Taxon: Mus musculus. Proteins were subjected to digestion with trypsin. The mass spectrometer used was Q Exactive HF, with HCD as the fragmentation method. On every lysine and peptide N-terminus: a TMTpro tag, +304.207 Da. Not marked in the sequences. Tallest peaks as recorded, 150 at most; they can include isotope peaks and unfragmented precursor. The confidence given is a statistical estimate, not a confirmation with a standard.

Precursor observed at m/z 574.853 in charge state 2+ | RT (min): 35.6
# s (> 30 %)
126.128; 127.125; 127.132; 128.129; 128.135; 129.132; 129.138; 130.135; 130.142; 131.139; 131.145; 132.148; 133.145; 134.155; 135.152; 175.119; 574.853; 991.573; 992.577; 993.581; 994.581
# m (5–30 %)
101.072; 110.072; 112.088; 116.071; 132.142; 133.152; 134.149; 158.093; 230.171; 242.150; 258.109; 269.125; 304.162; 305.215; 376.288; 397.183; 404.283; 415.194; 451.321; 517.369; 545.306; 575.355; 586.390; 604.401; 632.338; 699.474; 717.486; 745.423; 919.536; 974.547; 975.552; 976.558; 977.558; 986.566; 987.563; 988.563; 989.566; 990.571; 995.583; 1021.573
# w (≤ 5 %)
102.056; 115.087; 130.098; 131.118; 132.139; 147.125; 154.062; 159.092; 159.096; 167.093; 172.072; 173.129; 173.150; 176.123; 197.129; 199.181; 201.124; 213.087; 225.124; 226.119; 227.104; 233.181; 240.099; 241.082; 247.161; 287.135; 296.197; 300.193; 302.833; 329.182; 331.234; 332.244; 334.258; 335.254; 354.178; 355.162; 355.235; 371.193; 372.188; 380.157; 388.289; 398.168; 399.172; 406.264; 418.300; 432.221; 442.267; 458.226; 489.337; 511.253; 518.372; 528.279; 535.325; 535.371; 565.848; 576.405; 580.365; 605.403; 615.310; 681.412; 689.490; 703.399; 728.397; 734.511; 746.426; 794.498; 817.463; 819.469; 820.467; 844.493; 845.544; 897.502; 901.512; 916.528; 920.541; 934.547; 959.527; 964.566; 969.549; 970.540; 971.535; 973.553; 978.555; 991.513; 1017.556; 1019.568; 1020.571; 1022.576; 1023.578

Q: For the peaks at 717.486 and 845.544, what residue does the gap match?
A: Observed 128.058, residue mass 128.059, matched to glutamine (Q).

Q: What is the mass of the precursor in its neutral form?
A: Multiplying (m/z − 1.00728) by 2 gives a neutral mass of 1147.691 Da.

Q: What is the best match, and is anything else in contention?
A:
  VLSLQER	0.99

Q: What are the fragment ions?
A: y1 = 175.119, y2 = 304.162, y3 = 432.221, y4 = 545.306, y5 = 632.338, y6 = 745.423, b1 = 404.283, b2 = 517.369, b3 = 604.401, b4 = 717.486, b5 = 845.544, y1-NH3 = 158.093, y2-NH3 = 287.135, y3-NH3 = 415.194, y4-NH3 = 528.279, y5-NH3 = 615.310, y6-NH3 = 728.397, b3-H2O = 586.390, b4-H2O = 699.474, a1 = 376.288, a4 = 689.490, p-H2O(2+) = 565.848, p(2+) = 574.853, int(SLQ) = 329.182, int(LQE) = 371.193, int(LSLQ) = 442.267, int(SLQE) = 458.226, immonium Q = 101.072, immonium E = 102.056, immonium R-NH3 = 112.088, intact tag = 305.215, reporter = 126.128, reporter = 127.125, reporter = 127.132, reporter = 128.129, reporter = 128.135, reporter = 129.132, reporter = 129.138, reporter = 130.135, reporter = 130.142, reporter = 131.139, reporter = 131.145, reporter = 132.139, reporter = 132.142, reporter = 132.148, reporter = 133.145, reporter = 133.152, reporter = 134.149, reporter = 134.155, reporter = 135.152, y1-NH3+i = 159.096, y1+i = 176.123, b2+i = 518.372, p(2+)+i = 575.355, b3+i = 605.403, y6+i = 746.426

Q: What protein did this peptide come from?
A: Thyroid hormone receptor interactor 11 (Trip11, B2RY51), residues 1713 to 1719.

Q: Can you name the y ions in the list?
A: y1, y2, y3, y4, y5 and y6.

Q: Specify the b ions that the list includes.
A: b1, b2, b3, b4 and b5.